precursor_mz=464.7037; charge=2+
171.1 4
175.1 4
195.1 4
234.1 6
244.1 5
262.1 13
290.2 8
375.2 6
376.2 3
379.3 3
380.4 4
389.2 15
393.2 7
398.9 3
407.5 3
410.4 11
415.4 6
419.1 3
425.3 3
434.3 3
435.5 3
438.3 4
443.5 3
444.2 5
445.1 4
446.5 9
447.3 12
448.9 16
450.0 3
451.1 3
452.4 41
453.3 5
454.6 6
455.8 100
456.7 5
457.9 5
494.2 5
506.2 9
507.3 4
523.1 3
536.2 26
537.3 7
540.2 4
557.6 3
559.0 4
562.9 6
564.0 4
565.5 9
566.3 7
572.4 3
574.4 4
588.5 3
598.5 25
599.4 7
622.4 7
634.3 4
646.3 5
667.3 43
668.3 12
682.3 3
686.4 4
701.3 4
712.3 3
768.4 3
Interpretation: C[Carbamidomethyl]TMFVDR, very high
Mods: carbamidomethylation on C1
Molecular formula: C38H61N11O12S2
Matched intensity: 47%
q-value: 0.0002
Stretches of unproven order: none
Ion assignments:
171.1 4 ?
175.1 4 y1
195.1 4 ?
234.1 6 a2
244.1 5 b2-H2O
262.1 13 b2
290.2 8 y2
375.2 6 b3-H2O
376.2 3 ?
379.3 3 ?
380.4 4 ?
389.2 15 y3
393.2 7 b3
398.9 3 ?
407.5 3 ?
410.4 11 ?
415.4 6 ?
419.1 3 ?
425.3 3 ?
434.3 3 ?
435.5 3 ?
438.3 4 ?
443.5 3 ?
444.2 5 ?
445.1 4 ?
446.5 9 ?
447.3 12 ?
448.9 16 ?
450.0 3 ?
451.1 3 ?
452.4 41 ?
453.3 5 ?
454.6 6 ?
455.8 100 precursor-H2O^2+
456.7 5 ?
457.9 5 ?
494.2 5 ?
506.2 9 ?
507.3 4 ?
523.1 3 ?
536.2 26 y4
537.3 7 y4 M+1
540.2 4 b4
557.6 3 ?
559.0 4 ?
562.9 6 ?
564.0 4 ?
565.5 9 ?
566.3 7 ?
572.4 3 ?
574.4 4 ?
588.5 3 ?
598.5 25 ?
599.4 7 ?
622.4 7 ?
634.3 4 ?
646.3 5 ?
667.3 43 y5
668.3 12 y5 M+1
682.3 3 ?
686.4 4 ?
701.3 4 ?
712.3 3 ?
768.4 3 y6

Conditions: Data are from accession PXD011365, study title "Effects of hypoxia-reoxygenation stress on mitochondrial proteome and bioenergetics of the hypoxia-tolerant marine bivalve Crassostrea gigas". The biological source of the sample is Magallana gigas. Recorded for this sample: material: gill mitochondria; extract: phosphoprotein-enriched mitochondrial proteins. Digestion was done with trypsin. MS2 resolution: low (0.5 m/z tolerance).